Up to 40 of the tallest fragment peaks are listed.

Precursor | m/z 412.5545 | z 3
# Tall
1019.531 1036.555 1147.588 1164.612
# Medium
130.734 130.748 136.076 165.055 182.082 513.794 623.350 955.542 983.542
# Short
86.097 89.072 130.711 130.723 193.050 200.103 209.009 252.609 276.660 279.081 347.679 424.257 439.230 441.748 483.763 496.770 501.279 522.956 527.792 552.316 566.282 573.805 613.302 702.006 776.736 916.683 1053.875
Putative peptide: AQRQEIRTAY (prob. 99%)
Mods: none
Molecular formula: C52H86N18O17
Calculated monoisotopic mass: 1234.6418 Da
Mass error: -0.1 ppm
Intensity explained: 66%
Backbone bonds with an ion: 6 of 9
Protein match: Annexin A4 (ANXA4, P09525)
Protein positions: 47-56
Residues the ladder does not order: R3-E5, I6-R7
Peak identities:
- y1, 182.082
- y5, 623.350
- y8, 1036.555
- y9, 1164.612
- b2, 200.103
- b5, 613.302
- b7 2+, 441.748
- b8, 983.542
- b9 2+, 527.792
- y8-NH3, 1019.531
- y9-NH3, 1147.588
- y9-H2O 2+, 573.805
- b8-NH3 2+, 483.763
- a8, 955.542
- imm L/I, 86.097
- imm Y, 136.076

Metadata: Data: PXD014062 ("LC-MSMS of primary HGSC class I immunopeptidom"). The sample is from Homo sapiens. The peptides were measured without protease digestion. Source instrument: Q Exactive HF.